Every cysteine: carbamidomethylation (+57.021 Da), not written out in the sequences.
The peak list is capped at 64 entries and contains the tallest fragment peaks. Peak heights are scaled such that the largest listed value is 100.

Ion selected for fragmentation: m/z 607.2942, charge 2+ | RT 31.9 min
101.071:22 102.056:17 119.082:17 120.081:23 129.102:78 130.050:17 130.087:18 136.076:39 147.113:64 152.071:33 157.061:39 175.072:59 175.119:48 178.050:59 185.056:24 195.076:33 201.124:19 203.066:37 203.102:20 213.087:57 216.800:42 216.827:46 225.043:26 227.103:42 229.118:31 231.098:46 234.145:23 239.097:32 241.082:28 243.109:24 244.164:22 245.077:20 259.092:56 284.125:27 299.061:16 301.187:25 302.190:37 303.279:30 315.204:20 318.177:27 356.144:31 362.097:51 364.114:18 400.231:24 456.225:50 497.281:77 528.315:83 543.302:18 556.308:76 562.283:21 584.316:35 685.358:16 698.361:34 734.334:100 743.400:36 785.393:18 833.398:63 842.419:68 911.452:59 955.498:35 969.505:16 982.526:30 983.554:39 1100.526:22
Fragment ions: 175.119 [y1], 400.231 [y3], 497.281 [y4], 584.316 [y5], 698.361 [y6], 785.393 [y7], 842.419 [y8], 955.498 [y9], 259.092 [b2], 241.082 [b2-H2O], 102.056 [a1], 231.098 [a2], 101.071 [Imm-Q]
Proposed peptides:
- EELGSNSPPQR 99%
Modifications: none; Chemical formula: C49H80N16O20; Theoretical neutral mass: 1212.5735 Da; Precursor mass error: +0.3 ppm; Intensity explained: 21%; Bonds covered: 8 of 10; Protein's organism: Homo sapiens; Order not fixed by the main ion series: P9-Q10

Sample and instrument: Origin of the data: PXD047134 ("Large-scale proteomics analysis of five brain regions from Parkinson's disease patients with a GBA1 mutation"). The sample was obtained from Homo sapiens. Recorded for this sample: material: brain tissue; clinical group: control. Digestion protease: trypsin. Instrument used: Q Exactive HF. Fragmentation used: HCD.